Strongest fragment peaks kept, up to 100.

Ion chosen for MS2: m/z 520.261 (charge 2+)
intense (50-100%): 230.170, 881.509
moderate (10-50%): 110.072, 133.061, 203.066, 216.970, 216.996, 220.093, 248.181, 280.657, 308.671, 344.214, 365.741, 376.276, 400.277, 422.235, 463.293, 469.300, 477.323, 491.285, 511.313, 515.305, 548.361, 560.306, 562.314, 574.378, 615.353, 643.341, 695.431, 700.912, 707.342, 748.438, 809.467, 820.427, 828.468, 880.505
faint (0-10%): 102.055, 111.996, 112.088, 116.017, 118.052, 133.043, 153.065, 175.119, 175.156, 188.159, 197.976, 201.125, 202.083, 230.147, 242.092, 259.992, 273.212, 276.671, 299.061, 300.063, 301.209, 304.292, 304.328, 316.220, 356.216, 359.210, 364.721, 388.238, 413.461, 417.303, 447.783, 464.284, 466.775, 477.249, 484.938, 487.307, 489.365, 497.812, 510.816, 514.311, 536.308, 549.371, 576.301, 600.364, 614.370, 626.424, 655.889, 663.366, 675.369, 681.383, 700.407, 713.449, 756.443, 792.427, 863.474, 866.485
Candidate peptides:
1. [TMT6plex]-AVC[Carbamidomethyl]M[Oxidation]LSN	0.99
Modified residues: a TMT 6/10/11-plex tag on the N-terminus, carbamidomethylation on C3 and oxidation on M4
Share of listed intensity explained: 27%
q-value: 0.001
Precursor neutral mass: 1038.507 Da
Peptide ends: one end was not made by the enzyme
Stretches of unproven order: none
Fragment matches: 133.061 y1, 220.093 y2, 301.209 b1, 400.277 b2, 560.306 b3, 707.342 b4, 820.427 b5, 202.083 y2-18, 203.066 y2-17, 643.341 b4-64, 273.212 a1, 792.427 a5, 133.043 immonium C(cam), 230.170 cleaved tag

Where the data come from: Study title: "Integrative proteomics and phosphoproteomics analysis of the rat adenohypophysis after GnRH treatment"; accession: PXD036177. Taxon: Rattus norvegicus. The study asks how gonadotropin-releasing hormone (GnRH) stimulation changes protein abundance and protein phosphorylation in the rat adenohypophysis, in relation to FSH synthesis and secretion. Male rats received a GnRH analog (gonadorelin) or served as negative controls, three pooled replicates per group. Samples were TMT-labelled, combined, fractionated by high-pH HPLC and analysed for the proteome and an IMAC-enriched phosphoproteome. Recorded for this sample: material: adenohypophysis; multiplexed conditions: negative control and GnRH (gonadorelin) treated. Enzymatic digestion was performed using trypsin. Instrument and fragmentation method: Q Exactive HF, HCD.